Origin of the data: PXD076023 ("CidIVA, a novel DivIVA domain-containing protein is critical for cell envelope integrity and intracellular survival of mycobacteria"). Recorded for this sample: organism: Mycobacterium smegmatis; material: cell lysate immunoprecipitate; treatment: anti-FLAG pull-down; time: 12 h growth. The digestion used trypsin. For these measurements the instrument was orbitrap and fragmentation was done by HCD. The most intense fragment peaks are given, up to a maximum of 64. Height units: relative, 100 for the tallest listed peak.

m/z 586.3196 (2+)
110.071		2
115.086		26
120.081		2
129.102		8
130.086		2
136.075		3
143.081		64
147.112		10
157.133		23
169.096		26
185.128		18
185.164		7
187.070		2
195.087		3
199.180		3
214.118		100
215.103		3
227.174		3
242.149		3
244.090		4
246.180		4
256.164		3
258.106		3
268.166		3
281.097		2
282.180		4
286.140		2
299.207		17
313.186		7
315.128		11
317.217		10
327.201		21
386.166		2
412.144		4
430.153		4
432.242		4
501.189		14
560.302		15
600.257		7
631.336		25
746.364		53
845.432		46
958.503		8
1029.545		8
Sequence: AAALVDAGADAVK, probability 0.99
Modified residues: none
Formula: C50H86N14O18
Calculated monoisotopic mass: 1170.6245 Da
Explained intensity: 82%
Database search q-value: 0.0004
Observed mass: 1170.625 Da
Peptide ends: one end was not made by the enzyme
Assigned peaks: a2 at 115.086, y1-H2O at 129.102, y1-NH3 at 130.086, b2 at 143.081, y1 at 147.112, int AL-CO at 157.133, int AL at 185.128, int DA at 187.070, b3 at 214.118, int VD at 215.103, int DAG at 244.090, y2 at 246.180, int AAL at 256.164, int ADA at 258.106, int VDA at 286.140, y3-H2O at 299.207, int DAGA at 315.128, y3 at 317.217, b4 at 327.201, y4 at 432.242, y6 at 560.302, y7 at 631.336, y8 at 746.364, y9 at 845.432, y11 at 1029.545